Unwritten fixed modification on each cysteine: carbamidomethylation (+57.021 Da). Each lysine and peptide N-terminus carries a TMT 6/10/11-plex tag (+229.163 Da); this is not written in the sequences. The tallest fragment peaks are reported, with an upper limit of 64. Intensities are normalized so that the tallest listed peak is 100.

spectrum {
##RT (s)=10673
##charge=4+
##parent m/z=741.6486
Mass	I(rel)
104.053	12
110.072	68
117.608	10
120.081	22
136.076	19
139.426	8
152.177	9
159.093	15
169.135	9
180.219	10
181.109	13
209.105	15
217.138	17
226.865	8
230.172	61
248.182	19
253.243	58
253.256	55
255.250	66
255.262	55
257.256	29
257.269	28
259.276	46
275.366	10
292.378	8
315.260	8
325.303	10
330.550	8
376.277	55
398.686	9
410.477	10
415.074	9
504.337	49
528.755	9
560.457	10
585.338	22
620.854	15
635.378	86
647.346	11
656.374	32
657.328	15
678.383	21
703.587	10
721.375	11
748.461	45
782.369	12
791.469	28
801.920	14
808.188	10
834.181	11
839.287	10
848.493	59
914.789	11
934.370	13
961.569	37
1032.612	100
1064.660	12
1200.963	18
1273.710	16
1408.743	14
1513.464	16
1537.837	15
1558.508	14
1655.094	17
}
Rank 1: FGPFIGLAHAAMTAEGDNSVLMQK
Reliability: 0.99
Alternatives: nothing close
Mods: only the fixed ones; Formula: C127[13C]8H213N31[15N]2O37S2; Calculated mass: 2962.5451 Da; Error: +6.8 ppm; Intensity explained: 48%; Backbone bonds with an ion: 12 of 23; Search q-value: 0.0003
Ions assigned: {"376.277": "y1", "504.337": "y2", "635.378": "y3", "748.461": "y4", "678.383": "b4", "791.469": "b5", "848.493": "b6", "961.569": "b7", "1032.612": "b8", "585.338": "b9++", "620.854": "b10++", "656.374": "b11++", "181.109": "int. AH-CO", "209.105": "int. AH", "104.053": "imm M", "110.072": "imm H", "120.081": "imm F", "230.172": "tag ion"}

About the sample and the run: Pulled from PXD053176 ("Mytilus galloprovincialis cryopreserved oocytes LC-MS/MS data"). Organism: Mytilus galloprovincialis. Sample details: material: oocytes; multiplexed conditions: seawater control, DMSO 1.5 M, ethylene glycol 1.5 M, each cryoprotectant with flash freezing or monitored slow freezing; fraction: 8. The proteins had been digested by trypsin. Run on LTQ Orbitrap Elite.